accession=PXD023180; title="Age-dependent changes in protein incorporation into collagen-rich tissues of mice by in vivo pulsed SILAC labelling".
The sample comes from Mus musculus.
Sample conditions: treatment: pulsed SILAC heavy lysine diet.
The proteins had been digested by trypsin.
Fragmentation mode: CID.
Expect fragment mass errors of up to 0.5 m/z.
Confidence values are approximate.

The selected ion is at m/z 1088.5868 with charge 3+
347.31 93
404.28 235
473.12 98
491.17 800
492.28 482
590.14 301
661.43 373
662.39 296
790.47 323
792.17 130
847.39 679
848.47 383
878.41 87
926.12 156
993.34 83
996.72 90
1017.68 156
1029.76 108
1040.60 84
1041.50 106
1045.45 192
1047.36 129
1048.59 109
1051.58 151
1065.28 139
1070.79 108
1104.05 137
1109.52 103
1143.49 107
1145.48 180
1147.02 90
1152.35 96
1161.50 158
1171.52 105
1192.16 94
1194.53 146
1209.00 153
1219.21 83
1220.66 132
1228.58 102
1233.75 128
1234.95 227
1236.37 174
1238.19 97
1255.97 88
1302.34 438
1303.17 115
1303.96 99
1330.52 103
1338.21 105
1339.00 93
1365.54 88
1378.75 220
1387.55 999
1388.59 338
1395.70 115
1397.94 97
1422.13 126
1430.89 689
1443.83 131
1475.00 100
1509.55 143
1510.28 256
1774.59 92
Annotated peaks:
347.31 → y3 +TAR
404.28 → y4 +G
491.17 → y5 +S
590.14 → y6 +V
661.43 → y7 +A
847.39 → y9 +GE
1047.36 → y11 +SI
1161.50 → y12 +N
1395.70 → y14 +YA
878.41 → b16^2
1051.58 → b19^2 +LYA
1152.35 → b21^2 +NS
1209.00 → b22^2 +I
1509.55 → b29^2
473.12 → y5-18
790.47 → y8 or y16^2
848.47 → y9+i
First choice: LQGLRPLTDYQVTVVALYANSIGEAVSGTAR as its M+1 isotope
Posterior probability: 0.70
Other contenders: LQ[+0.9840]GLRPLTDYQVTVVALYANSIGEAVSGTAR, probability 0.10; LQGLRPLTDYQ[+0.9840]VTVVALYANSIGEAVSGTAR, probability 0.05
Source protein: Collagen alpha-1(VII) chain (Col7a1, Q63870)
Protein positions: 295-325
Protein's organism: Mus musculus